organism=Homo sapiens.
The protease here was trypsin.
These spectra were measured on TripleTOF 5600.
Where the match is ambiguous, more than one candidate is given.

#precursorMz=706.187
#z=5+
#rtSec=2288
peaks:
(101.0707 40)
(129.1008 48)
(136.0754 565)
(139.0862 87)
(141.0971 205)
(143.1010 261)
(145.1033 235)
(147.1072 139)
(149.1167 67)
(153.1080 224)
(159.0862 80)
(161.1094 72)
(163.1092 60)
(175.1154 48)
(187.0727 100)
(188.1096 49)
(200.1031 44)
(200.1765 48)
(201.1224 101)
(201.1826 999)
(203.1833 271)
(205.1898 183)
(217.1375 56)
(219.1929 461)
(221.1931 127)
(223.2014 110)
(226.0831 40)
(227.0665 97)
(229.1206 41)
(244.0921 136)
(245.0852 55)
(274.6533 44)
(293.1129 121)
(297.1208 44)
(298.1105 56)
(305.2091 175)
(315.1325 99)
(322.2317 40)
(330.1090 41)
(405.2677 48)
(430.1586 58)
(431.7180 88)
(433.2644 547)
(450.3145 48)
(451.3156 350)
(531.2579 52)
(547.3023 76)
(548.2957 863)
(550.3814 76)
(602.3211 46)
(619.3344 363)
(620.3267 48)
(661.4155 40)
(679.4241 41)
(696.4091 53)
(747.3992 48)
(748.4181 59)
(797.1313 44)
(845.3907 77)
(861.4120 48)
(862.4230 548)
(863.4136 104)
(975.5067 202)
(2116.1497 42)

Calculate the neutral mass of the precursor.
3525.899 Da, obtained as 5 × (m/z − 1.00728).

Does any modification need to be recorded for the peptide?
Yes, it is modified: an iTRAQ 8-plex tag on the N-terminus, an iTRAQ 8-plex tag on K12, an iTRAQ 8-plex tag on K13 and an iTRAQ 8-plex tag on K20.

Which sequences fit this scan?
[iTRAQ8plex]-QDAQDLYEAGEK[iTRAQ8plex]K[iTRAQ8plex]WGTDEVK[iTRAQ8plex]
ID confidence: 99%
Next best: none found

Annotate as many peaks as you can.
Imm-Q = 101.0707; Imm-Y = 136.0754; whole tag = 305.2091; int DAQD = 430.1586; b1 = 433.2644; y1 = 451.3156; b2 = 548.2957; y2 = 550.3814; b3 = 619.3344; y3-H2O = 661.4155; y3 = 679.4241; b4 = 747.3992; y13 3+ = 797.1313; b5-NH3 = 845.3907; b5 = 862.4230; b6 = 975.5067

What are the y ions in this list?
y1, y2, y3 and y13.

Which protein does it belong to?
Annexin A4 (ANXA4, P09525), residues 173 to 192.